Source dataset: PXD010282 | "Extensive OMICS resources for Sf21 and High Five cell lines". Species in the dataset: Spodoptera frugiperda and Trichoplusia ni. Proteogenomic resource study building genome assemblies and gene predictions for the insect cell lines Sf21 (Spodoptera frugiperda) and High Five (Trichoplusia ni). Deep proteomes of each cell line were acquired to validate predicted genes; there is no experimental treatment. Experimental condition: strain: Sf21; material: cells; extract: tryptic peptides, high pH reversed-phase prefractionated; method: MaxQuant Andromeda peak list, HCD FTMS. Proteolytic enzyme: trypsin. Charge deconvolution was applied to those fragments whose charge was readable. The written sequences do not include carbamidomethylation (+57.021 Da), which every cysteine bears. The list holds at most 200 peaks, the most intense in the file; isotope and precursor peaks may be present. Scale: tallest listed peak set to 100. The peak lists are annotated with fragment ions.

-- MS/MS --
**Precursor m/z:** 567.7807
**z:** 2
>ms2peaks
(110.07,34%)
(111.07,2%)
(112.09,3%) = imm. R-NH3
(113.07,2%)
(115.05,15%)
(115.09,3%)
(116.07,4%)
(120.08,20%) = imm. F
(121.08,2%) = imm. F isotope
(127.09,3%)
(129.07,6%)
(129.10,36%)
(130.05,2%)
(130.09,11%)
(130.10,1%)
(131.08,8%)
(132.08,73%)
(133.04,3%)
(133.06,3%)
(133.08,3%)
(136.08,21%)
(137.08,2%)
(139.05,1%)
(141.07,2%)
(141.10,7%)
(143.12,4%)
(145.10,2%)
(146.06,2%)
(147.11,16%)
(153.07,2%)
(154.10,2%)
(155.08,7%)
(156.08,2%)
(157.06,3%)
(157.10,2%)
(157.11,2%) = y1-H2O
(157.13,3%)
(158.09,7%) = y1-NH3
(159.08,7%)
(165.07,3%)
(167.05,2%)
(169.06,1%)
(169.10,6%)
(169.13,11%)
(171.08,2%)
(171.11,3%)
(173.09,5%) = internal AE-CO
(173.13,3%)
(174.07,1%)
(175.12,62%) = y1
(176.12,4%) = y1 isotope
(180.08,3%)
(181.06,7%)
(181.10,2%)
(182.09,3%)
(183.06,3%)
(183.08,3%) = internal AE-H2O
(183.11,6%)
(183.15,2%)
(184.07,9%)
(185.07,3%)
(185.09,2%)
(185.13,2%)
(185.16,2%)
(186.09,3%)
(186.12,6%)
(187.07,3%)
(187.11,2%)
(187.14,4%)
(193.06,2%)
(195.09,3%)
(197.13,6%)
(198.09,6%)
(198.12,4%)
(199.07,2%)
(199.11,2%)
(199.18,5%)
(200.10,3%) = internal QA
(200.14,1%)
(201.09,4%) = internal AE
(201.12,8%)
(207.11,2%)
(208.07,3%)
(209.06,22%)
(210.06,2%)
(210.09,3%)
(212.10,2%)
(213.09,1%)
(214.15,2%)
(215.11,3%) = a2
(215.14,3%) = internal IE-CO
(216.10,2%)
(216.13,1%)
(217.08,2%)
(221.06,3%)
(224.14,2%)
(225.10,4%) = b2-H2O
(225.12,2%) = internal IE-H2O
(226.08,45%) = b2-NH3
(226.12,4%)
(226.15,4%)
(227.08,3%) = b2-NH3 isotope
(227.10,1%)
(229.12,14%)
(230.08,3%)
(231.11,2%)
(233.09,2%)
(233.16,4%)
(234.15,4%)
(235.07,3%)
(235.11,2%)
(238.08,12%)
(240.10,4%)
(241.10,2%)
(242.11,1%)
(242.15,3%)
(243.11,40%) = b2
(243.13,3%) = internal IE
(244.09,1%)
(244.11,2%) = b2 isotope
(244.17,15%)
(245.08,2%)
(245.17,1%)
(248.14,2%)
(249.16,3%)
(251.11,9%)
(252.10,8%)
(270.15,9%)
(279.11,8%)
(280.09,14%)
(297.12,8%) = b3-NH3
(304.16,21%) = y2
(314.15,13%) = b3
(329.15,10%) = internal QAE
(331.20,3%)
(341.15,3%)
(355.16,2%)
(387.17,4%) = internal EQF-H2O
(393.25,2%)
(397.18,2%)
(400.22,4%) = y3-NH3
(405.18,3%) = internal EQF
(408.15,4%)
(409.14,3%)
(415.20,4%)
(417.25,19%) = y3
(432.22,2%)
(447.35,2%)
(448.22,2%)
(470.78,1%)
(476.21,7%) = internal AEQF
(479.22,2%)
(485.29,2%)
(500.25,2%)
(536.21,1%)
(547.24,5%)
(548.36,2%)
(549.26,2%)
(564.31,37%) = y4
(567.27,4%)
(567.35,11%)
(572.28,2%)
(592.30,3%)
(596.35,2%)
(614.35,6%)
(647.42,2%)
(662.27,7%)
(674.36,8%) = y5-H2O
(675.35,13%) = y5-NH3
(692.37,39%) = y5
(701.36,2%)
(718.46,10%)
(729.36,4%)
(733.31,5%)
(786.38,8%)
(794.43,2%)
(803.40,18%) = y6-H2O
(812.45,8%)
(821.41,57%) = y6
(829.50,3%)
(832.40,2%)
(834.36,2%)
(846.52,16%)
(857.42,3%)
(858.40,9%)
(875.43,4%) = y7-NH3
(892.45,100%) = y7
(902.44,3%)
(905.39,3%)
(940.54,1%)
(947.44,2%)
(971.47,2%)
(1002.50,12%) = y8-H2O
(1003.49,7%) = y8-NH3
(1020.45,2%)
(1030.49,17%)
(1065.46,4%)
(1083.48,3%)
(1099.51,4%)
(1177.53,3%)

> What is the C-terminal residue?
R, arginine.

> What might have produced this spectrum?
NQAEQFIER 99%

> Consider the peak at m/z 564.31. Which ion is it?
For m/z 564.31, the assignment is y4: the last 4 residues (FIER), charge 1+.

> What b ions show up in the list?
b2 and b3.

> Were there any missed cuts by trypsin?
None present.

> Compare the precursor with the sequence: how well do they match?
The error is +0.3 ppm, given a calculated m/z of 567.7805.